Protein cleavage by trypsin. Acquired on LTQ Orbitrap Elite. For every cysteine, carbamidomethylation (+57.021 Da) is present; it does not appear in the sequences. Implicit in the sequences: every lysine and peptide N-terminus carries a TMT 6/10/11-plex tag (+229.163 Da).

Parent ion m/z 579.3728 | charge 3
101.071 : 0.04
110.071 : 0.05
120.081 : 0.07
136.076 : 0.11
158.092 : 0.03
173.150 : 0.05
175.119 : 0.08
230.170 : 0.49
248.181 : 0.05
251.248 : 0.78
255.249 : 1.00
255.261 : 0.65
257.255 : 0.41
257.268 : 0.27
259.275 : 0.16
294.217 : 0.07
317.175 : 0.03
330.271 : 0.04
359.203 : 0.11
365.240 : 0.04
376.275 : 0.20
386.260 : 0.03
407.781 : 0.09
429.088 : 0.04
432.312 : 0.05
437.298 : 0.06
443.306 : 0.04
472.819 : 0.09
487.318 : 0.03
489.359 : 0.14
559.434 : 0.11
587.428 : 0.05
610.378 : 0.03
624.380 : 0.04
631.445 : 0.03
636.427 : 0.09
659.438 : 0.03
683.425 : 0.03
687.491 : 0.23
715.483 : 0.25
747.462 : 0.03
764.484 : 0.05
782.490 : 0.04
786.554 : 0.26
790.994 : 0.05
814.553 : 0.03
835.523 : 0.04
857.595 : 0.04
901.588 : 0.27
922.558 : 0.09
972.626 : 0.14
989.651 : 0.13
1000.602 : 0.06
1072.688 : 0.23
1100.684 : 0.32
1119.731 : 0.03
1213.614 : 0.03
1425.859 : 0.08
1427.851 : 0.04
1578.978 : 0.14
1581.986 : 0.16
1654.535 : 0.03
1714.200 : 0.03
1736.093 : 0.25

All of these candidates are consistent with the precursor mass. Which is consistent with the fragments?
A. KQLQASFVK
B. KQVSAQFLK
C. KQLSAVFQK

Option B. For the b and y ions, the match counts are 4 for A, 15 for B and 4 for C.

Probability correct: 0.99
Matched peaks: 376.275 is y1, 489.359 is y2, 636.427 is y3, 764.484 is y4, 835.523 is y5, 922.558 is y6, 587.428 is b1, 294.217 is b1(2+), 715.483 is b2, 814.553 is b3, 407.781 is b3(2+), 901.588 is b4, 972.626 is b5, 1100.684 is b6, 624.380 is b7(2+), 747.462 is y4-NH3, 559.434 is a1, 687.491 is a2, 786.554 is a3, 1072.688 is a6, 1736.093 is precursor, 101.071 is immonium Q, 120.081 is immonium F, 230.170 is intact tag